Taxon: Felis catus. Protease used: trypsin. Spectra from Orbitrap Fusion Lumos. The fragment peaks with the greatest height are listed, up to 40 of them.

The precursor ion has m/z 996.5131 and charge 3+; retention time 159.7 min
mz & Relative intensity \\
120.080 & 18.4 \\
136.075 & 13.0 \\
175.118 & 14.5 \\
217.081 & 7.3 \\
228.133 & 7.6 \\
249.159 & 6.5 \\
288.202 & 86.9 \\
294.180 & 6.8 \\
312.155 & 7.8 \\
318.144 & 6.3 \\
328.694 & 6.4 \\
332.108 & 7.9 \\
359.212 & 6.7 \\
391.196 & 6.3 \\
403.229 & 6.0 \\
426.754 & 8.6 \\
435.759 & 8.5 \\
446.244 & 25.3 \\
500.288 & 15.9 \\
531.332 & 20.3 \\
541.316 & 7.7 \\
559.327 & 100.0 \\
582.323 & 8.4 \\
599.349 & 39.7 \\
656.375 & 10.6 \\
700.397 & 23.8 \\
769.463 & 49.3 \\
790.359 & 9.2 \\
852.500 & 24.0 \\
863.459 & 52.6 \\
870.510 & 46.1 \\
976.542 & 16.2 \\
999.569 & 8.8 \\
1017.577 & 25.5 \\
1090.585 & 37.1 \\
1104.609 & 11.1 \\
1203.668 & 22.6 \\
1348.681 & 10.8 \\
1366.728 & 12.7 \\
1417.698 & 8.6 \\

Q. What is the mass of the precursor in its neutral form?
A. It comes to 2986.517 Da, via (m/z − 1.00728) × 3.

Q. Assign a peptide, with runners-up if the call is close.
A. [TMT6plex]-ESIPLTFSEDC[Carbamidomethyl]LYLNIYTPVDLR (0.99)

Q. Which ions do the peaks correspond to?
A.
175.118 y1+
288.202 y2+
403.229 y3+
599.349 y5+
700.397 y6+
863.459 y7+
976.542 y8+
1090.585 y9+
1203.668 y10+
1366.728 y11+
359.212 b1+
446.244 b2+
559.327 b3+
656.375 b4+
769.463 b5+
870.510 b6+
1017.577 b7+
1104.609 b8+
1348.681 b10+
582.323 y5-NH3+
541.316 b3-H2O+
852.500 b6-H2O+
999.569 b7-H2O+
531.332 a3+
217.081 SE internal
228.133 LN internal
312.155 PVD internal
332.108 SED internal
391.196 YLN internal
120.080 immonium F
136.075 immonium Y

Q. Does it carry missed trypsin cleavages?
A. No missed cleavages.

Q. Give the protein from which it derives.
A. Carboxylic ester hydrolase (CES1, A0ABI7W0T3), residues 84 to 106 (not unique: other genes encoding it, 1).

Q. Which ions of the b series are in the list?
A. b1, b2, b3, b4, b5, b6, b7, b8 and b10.